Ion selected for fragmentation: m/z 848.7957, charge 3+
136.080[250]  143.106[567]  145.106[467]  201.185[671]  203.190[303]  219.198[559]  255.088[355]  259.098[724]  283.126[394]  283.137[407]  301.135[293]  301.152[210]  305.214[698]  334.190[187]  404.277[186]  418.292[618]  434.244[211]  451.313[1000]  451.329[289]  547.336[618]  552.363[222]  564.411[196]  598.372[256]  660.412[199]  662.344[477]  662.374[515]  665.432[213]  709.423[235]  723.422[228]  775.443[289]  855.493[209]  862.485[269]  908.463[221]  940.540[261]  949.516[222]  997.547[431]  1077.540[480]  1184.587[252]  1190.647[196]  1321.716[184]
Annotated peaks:
451.313,y(1)
418.292,b(1)
547.336,b(2)
662.374,b(3)
997.547,y(6)
775.443,b(4)
862.485,b(5)
598.372,y(2)
709.423,y(3)-NH3
949.516,b(6)
855.493,y(4)
1190.647,b(8)
First choice: (+304.21)-IEDLSSQLQTQAAEQFK(+304.21)
ID confidence: 0.99
Alternative assignments: none
Formula: C97[13C]14H182N28[15N]2O37
Calculated monoisotopic mass: 2543.3693 Da
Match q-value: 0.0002
Observed mass: 2543.365 Da
Order not shown by the fragments: Q7-L8, Q9-Q11, E14-Q15

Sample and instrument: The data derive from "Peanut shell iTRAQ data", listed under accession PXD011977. The specimen is from Arachis hypogaea. The sample: run type: fraction series; material: shell; extract: high-pH reversed-phase peptide fraction; itraq channels: mixed treatment conditions. Digestion was done with trypsin. The instrument in this experiment was TripleTOF 5600.